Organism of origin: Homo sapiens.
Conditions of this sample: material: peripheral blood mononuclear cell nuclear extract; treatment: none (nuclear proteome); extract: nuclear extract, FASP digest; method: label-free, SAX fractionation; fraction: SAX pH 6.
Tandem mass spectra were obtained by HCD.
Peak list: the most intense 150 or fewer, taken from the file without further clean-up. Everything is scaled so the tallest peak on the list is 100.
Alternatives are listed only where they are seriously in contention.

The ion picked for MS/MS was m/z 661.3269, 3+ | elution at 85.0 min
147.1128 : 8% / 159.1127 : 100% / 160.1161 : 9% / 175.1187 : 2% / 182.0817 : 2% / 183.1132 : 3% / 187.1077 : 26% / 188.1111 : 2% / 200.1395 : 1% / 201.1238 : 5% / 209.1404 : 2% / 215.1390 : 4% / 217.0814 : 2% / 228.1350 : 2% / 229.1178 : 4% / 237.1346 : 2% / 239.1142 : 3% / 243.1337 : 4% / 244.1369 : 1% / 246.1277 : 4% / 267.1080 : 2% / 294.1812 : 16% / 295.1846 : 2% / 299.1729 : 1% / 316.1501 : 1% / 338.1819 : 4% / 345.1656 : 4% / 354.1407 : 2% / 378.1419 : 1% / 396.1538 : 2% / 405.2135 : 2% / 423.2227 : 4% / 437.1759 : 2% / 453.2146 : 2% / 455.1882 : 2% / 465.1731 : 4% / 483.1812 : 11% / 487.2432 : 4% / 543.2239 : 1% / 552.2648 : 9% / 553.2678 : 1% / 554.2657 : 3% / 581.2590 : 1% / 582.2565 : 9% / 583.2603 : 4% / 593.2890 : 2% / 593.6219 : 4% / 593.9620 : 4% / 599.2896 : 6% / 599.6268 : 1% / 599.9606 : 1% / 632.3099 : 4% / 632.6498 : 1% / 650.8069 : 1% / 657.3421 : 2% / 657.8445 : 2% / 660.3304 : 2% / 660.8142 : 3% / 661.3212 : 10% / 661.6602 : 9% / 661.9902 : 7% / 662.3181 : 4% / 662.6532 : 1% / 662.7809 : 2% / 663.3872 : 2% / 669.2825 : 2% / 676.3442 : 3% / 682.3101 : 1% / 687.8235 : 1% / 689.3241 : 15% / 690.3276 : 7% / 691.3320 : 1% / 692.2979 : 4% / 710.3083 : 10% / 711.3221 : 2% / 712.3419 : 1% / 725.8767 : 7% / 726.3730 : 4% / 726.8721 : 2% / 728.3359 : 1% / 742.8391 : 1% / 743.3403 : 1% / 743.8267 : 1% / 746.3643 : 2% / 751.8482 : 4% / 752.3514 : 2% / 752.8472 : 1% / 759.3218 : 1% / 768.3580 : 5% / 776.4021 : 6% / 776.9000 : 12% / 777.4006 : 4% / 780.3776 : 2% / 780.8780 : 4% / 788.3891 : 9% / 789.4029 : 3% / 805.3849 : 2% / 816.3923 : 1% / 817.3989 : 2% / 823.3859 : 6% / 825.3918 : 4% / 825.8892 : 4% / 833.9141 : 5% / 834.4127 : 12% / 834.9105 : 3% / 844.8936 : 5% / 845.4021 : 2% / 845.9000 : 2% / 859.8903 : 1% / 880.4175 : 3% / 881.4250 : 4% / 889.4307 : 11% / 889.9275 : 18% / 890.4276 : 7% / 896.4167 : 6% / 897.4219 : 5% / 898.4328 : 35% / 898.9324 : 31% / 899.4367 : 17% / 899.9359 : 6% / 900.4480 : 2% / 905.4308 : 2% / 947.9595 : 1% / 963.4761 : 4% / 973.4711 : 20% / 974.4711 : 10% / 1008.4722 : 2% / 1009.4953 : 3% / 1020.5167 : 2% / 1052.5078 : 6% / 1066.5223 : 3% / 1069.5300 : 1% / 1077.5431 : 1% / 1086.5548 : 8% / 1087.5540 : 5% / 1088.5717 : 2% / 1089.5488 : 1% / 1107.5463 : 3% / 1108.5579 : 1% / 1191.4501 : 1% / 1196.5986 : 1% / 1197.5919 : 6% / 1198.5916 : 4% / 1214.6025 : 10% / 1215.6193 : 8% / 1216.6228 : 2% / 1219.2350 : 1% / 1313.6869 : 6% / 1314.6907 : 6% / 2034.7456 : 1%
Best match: SVEDTHVQIGQVHEEFK
Confidence: 99%
Modifications: none | Formula: C86H132N24O30 | Error: +2.4 ppm | Bonds covered: 16 of 16 | Protein match: F-BAR domain only protein 1 (FCHO1, O14526) | Protein positions: 221-237 | Observed mass: 1980.959 Da | Residues the ladder does not order: none
Explained peaks: 147.1128 -> y1, 294.1812 -> y2, 423.2227 -> y3, 552.2648 -> y4, 689.3241 -> y5, 345.1656 -> y5^2+, 788.3891 -> y6, 973.4711 -> y8, 487.2432 -> y8^2+, 1086.5548 -> y9, 1214.6025 -> y10, 1313.6869 -> y11, 657.3421 -> y11^2+, 725.8767 -> y12^2+, 776.4021 -> y13^2+, 833.9141 -> y14^2+, 898.4328 -> y15^2+, 947.9595 -> y16^2+, 632.3099 -> y16^3+, 187.1077 -> b2, 316.1501 -> b3, 669.2825 -> b6, 768.3580 -> b7, 896.4167 -> b8, 1009.4953 -> b9, 1066.5223 -> b10, 780.3776 -> b14^2+, 844.8936 -> b15^2+, 405.2135 -> y3-H2O, 1069.5300 -> y9-NH3, 1196.5986 -> y10-H2O, 1197.5919 -> y10-NH3, 599.2896 -> y10-NH3^2+, 825.3918 -> y14-NH3^2+, 889.4307 -> y15-H2O^2+, 889.9275 -> y15-NH3^2+, 159.1127 -> a2, 661.3212 -> p^3+, 200.1395 -> int VQ-CO, 201.1238 -> int VE-CO, 209.1404 -> int HV-CO, 217.0814 -> int DT, 228.1350 -> int VQ, 229.1178 -> int VE, 237.1346 -> int HV, 239.1142 -> int TH, 267.1080 -> int HE, 299.1729 -> int QIG, 338.1819 -> int THV, 354.1407 -> int DTH, 378.1419 -> int HEE-H2O, 396.1538 -> int HEE, 483.1812 -> int EDTH, 160.1161 -> a2 13C, 188.1111 -> b2 13C, 295.1846 -> y2 13C, 553.2678 -> y4 13C, 632.6498 -> y16^3+ 13C, 657.8445 -> y11^2+ 13C, 661.6602 -> p^3+ 13C, 661.9902 -> p^3+ 13C2, 690.3276 -> y5 13C, 691.3320 -> y5 13C2, 726.3730 -> y12^2+ 13C, 726.8721 -> y12^2+ 13C2, 825.8892 -> y14-NH3^2+ 13C, 845.4021 -> b15^2+ 13C, 845.9000 -> b15^2+ 13C2, 890.4276 -> y15-NH3^2+ 13C, 897.4219 -> b8 13C, 898.9324 -> y15^2+ 13C, 899.4367 -> y15^2+ 13C2, 899.9359 -> y15^2+ 13C3, 974.4711 -> y8 13C, 1087.5540 -> y9 13C, 1198.5916 -> y10-NH3 13C, 1314.6907 -> y11 13C